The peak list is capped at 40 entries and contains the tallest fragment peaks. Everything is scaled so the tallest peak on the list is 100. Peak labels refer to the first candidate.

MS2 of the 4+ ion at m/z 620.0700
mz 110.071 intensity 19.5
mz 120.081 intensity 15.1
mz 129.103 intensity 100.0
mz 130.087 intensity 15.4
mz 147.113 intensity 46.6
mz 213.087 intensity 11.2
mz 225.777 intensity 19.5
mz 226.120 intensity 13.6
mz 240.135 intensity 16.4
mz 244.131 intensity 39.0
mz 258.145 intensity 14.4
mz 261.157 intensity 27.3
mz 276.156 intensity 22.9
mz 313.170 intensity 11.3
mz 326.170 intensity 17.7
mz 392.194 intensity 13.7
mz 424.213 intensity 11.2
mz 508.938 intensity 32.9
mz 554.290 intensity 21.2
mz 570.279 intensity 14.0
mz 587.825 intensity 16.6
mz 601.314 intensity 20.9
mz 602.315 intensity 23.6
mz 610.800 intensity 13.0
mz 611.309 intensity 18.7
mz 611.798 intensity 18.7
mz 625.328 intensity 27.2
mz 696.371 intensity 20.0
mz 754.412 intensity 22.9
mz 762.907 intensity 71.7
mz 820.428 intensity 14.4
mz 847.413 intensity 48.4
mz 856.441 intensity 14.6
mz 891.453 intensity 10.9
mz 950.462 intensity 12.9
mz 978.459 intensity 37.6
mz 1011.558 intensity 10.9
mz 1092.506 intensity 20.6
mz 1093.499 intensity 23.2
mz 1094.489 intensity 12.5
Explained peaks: y6+ at 754.41; y8+ +EK at 1011.56; y13++ at 762.91; y13+++ at 508.94; y14++ +D at 820.43; y16++ +AA at 891.45; b6+ at 554.29; b7+ +A at 625.33; b7++ at 313.17; b8+ +A at 696.37; y15-NH3++ at 847.41; int PAA at 240.14; Imm-H at 110.07
Proposed peptide: KADPAAAAAADPAAHHEKPEQKPR
P(correct): 0.90
Measured neutral mass: 2476.251 Da
Order not shown by the fragments: K1-A6, P12-H16, E17-K18, P19-R24

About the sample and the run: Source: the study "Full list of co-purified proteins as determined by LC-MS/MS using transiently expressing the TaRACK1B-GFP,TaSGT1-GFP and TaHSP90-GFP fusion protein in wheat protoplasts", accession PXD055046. Organism of origin: Triticum aestivum. Conditions of this sample: material: protoplasts; genotype: transient expression of TaSGT1-GFP; treatment: bait TaSGT1-GFP; time: 16 h after transfection; extract: immunoprecipitation eluate. Protease: trypsin. The experiment used HCD for fragmentation.